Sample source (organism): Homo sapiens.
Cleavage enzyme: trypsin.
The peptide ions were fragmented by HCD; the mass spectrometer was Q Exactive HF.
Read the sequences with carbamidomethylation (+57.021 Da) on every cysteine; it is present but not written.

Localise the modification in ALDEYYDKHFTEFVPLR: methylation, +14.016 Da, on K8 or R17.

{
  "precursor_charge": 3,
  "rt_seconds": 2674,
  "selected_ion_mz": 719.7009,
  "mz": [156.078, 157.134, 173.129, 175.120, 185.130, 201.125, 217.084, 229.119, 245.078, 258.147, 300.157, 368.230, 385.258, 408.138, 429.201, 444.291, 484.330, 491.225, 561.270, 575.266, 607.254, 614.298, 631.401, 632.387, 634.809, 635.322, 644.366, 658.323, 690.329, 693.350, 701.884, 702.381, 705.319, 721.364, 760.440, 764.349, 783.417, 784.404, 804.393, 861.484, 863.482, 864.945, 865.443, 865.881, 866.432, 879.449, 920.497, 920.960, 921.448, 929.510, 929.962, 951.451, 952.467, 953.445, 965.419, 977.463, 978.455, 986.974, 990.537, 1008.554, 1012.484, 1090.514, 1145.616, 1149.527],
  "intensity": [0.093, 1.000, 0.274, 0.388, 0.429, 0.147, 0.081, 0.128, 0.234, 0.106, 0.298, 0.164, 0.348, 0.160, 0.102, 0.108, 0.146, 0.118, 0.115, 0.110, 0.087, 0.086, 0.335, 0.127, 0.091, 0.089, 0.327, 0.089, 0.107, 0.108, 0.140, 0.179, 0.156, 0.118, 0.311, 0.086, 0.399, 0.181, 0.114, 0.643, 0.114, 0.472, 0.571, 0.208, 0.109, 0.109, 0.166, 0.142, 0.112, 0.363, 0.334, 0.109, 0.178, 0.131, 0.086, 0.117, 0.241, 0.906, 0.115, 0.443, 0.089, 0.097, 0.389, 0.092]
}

When tested against y7 at 861.484, y8 at 1008.554 and y9 at 1145.616, the placement at K8 holds and the placement at R17 does not. The modified residue is K8: ALDEYYDK[Methyl]HFTEFVPLR.

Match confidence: 90%
What each peak is:
| m/z | ion |
|---|---|
| 157.13 | a2 |
| 175.12 | y1 |
| 185.13 | b2 |
| 201.13 | internal LD-CO |
| 217.08 | internal DE-CO |
| 229.12 | internal LD |
| 245.08 | internal DE |
| 258.15 | internal DK[Methyl] |
| 300.16 | b3 |
| 368.23 | y3-NH3 |
| 385.26 | y3 |
| 429.20 | b4 |
| 484.33 | y4 |
| 575.27 | b9 2+ |
| 631.40 | y5 |
| 644.37 | y10 2+ |
| 658.32 | y15 3+ |
| 690.33 | b11-H2O 2+ |
| 701.88 | y11 2+ |
| 702.38 | y11 2+ iso1 |
| 760.44 | y6 |
| 783.42 | y12 2+ |
| 861.48 | y7 |
| 864.95 | y13 2+ |
| 865.44 | y13 2+ iso1 |
| 920.96 | y14-NH3 2+ |
| 986.97 | y15 2+ |
| 990.54 | y8-H2O |
| 1008.55 | y8 |
| 1145.62 | y9 |
| 1149.53 | b9 |